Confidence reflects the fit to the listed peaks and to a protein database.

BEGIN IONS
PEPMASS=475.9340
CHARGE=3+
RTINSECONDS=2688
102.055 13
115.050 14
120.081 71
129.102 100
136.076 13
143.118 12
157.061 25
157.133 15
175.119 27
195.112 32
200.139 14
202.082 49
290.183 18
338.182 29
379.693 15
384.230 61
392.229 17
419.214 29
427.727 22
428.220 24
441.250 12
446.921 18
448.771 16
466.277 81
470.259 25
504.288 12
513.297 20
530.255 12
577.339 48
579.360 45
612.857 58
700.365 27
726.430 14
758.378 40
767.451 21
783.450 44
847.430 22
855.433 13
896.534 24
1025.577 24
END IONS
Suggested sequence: SNAKEIGFIKYR (very high)
Modifications: none; Calculated monoisotopic mass: 1424.7776 Da; Mass error: +1.8 ppm; Matched intensity: 63%; Bond coverage: 11 of 11; Order not fixed by the main ion series: none
Peak annotations: 466.277 [y3] | 120.081 [immonium F] | 612.857 [y10^2+] | 202.082 [b2] | 577.339 [y9^2+] | 579.360 [y4] | 783.450 [y6] | 338.182 [y2] | 700.365 [b7] | 175.119 [y1] | 470.259 [prec-17^3+] | 896.534 [y7] | 1025.577 [y8] | 847.430 [b8] | 513.297 [y8^2+] | 290.183 [y4^2+] | 446.921 [y11^3+] | 392.229 [y6^2+] | 448.771 [y7^2+] | 726.430 [y5] | 200.139 [int. AK] | 102.055 [immonium E] | 136.076 [immonium Y] | 530.255 [b5] | 504.288 [y8-18^2+]

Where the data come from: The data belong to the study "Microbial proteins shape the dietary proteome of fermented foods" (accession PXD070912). Cleavage enzyme: trypsin. How were the spectra acquired? On Orbitrap Exploris 480, using HCD.